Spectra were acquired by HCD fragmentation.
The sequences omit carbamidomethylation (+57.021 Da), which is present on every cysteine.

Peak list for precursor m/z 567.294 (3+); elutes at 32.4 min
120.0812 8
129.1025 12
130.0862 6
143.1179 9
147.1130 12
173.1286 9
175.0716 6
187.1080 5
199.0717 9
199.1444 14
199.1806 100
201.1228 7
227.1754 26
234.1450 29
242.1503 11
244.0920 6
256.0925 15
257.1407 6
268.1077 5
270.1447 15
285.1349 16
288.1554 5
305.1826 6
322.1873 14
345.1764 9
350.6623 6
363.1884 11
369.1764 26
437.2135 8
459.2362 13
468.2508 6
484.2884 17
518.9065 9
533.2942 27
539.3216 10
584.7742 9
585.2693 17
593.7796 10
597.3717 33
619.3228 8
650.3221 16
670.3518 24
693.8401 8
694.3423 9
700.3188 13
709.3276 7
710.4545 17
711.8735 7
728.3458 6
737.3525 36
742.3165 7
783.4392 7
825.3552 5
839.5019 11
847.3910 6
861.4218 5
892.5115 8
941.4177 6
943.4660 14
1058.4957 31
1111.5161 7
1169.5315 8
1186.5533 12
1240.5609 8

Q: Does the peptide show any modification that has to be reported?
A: No.

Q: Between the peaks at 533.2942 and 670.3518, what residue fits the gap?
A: The spacing of 137.0576 matches histidine (H), whose residue mass is 137.0589.

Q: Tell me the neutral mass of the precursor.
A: Using (m/z − 1.00728) × 3, the mass is 1698.860 Da.

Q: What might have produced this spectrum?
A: LISSLQDCLHGIESK
Chance of being right: 0.99

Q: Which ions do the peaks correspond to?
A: 147.1130 [y1] | 234.1450 [y2] | 363.1884 [y3] | 533.2942 [y5] | 670.3518 [y6] | 783.4392 [y7] | 943.4660 [y8] | 1058.4957 [y9] | 1186.5533 [y10] | 593.7796 [y10 2+] | 650.3221 [y11 2+] | 693.8401 [y12 2+] | 737.3525 [y13 2+] | 227.1754 [b2] | 129.1025 [y1-H2O] | 130.0862 [y1-NH3] | 345.1764 [y3-H2O] | 1169.5315 [y10-NH3] | 584.7742 [y10-H2O 2+] | 585.2693 [y10-NH3 2+] | 728.3458 [y13-H2O 2+] | 199.1806 [a2] | 173.1286 [internal IS-CO] | 175.0716 [internal SS] | 201.1228 [internal IS] | 242.1503 [internal LQ] | 244.0920 [internal QD] | 270.1447 [internal ISS-H2O] | 288.1554 [internal ISS] | 437.2135 [internal HGIE] | 694.3423 [y12 2+ M+1]

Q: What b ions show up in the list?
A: b2.

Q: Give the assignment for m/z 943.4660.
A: m/z 943.4660 = y8; the last 8 residues (CLHGIESK), charge 1+.